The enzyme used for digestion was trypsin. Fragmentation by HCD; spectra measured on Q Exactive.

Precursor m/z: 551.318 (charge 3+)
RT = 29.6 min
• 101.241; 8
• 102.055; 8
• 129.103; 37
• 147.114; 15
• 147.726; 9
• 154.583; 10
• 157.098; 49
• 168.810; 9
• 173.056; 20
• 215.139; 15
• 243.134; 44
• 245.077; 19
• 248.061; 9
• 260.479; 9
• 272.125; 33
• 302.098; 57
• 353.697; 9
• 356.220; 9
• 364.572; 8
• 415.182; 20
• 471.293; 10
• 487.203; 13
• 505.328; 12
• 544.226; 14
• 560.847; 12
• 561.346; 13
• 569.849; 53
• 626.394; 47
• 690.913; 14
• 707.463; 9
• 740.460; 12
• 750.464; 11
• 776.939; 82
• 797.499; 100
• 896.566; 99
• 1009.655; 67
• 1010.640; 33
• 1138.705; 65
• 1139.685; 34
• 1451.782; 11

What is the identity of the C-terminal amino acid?
K, lysine.

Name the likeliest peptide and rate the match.
VGDEIEIVGIRPVQK (secure)

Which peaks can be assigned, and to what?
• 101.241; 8 unknown
• 102.055; 8 imm E
• 129.103; 37 a2
• 147.114; 15 y1
• 147.726; 9 unknown
• 154.583; 10 unknown
• 157.098; 49 b2
• 168.810; 9 unknown
• 173.056; 20 internal GD
• 215.139; 15 internal EI-28
• 243.134; 44 internal EI
• 245.077; 19 internal DE
• 248.061; 9 unknown
• 260.479; 9 unknown
• 272.125; 33 b3
• 302.098; 57 internal GDE
• 353.697; 9 unknown
• 356.220; 9 internal IEI
• 364.572; 8 unknown
• 415.182; 20 internal GDEI
• 471.293; 10 y4
• 487.203; 13 internal DEIE
• 505.328; 12 y9^2+
• 544.226; 14 unknown
• 560.847; 12 y10-18^2+
• 561.346; 13 y10-17^2+
• 569.849; 53 y10^2+
• 626.394; 47 y11^2+
• 690.913; 14 y12^2+
• 707.463; 9 unknown
• 740.460; 12 unknown
• 750.464; 11 unknown
• 776.939; 82 y14^2+
• 797.499; 100 y7
• 896.566; 99 y8
• 1009.655; 67 y9
• 1010.640; 33 unknown
• 1138.705; 65 y10
• 1139.685; 34 unknown
• 1451.782; 11 unknown